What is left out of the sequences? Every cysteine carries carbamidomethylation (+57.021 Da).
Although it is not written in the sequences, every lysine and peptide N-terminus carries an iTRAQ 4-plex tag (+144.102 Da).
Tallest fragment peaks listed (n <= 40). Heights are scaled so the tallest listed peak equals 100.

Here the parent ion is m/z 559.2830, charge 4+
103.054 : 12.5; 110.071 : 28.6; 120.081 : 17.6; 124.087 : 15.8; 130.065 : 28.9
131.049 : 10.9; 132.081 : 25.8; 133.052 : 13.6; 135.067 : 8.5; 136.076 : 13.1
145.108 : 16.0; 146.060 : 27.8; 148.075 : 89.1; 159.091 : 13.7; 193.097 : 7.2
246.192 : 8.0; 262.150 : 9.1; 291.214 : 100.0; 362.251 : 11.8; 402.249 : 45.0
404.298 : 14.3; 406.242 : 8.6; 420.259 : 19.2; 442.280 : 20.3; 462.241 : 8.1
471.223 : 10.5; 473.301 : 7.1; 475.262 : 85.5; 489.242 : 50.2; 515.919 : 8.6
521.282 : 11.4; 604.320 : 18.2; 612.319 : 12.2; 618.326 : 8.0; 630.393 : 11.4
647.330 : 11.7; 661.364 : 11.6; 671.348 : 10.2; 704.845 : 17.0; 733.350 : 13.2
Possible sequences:
* GTADVTHDLQEMKEESR | fairly high
Formula: C86[13C]6H152N26[15N]2O34S; Monoisotopic mass: 2233.0888 Da; Mass error: +6.3 ppm; Intensity explained: 20%; Protein: Solute carrier family 2, facilitated glucose transporter member 1 (SLC2A1, P11166); Residues: 233-249; Organism: Homo sapiens; Observed mass: 2233.103 Da; Order not fixed by the main ion series: G1-D4, V5-T6, L9-E11, M12-E15, S16-R17
Annotated peaks: [(110.071, "Imm-H"), (145.108, "cleaved tag"), (262.150, "y2"), (462.241, "y6 2+"), (471.223, "b8 2+"), (489.242, "b4"), (515.919, "y11 3+"), (647.330, "y9 2+"), (671.348, "b6-H2O"), (704.845, "y10 2+")]

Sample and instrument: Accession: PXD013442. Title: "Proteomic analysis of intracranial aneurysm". The sample analysed here came from Homo sapiens. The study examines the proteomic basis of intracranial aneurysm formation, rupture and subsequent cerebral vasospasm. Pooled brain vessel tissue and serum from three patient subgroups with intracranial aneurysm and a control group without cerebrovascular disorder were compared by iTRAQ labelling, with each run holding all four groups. Experimental condition: material: brain vessel tissue; groups in itraq mix: control and three intracranial aneurysm subgroups (pooled). Protease for the digest: trypsin. Fragment spectra were generated by HCD and measured on LTQ Orbitrap.